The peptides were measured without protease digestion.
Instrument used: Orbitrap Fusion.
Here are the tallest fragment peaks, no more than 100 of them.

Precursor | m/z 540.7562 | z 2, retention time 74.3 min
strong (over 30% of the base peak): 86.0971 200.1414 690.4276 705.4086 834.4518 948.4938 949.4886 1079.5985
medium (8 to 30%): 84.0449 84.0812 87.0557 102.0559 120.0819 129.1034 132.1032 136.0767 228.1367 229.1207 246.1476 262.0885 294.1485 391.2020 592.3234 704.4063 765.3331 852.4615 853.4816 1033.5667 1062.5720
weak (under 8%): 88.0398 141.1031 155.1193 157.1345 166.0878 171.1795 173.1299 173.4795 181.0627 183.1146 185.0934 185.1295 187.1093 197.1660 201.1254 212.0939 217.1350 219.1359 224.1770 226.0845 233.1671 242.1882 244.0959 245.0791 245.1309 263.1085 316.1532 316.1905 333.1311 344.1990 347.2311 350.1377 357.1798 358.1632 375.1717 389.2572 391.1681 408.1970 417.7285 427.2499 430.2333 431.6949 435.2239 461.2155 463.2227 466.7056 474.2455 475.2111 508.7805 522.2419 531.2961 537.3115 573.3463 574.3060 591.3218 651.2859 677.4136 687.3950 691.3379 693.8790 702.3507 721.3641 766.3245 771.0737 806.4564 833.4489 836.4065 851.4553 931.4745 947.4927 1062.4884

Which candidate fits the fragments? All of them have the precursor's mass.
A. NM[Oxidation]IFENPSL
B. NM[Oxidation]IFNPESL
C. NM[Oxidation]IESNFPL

A fits best. Matched b and y ions per candidate: 9 for A, 5 for B and 3 for C.

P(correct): 0.99
Matched peaks:
mz,ion
84.0449,imm(E-H2O)
86.0971,imm(L/I)
87.0557,a1
102.0559,imm(E)
120.0819,imm(F)
132.1032,y1
201.1254,y2-H2O
219.1359,y2
262.0885,b2
316.1905,y3
375.1717,b3
430.2333,y4
522.2419,b4
651.2859,b5
765.3331,b6
Probably mixed in: KLFSDIENI [z=2] - b2 242.1882, y2 246.1476, b3 389.2572, b5 591.3218, b6 704.4063, b7 833.4489, b8 947.4927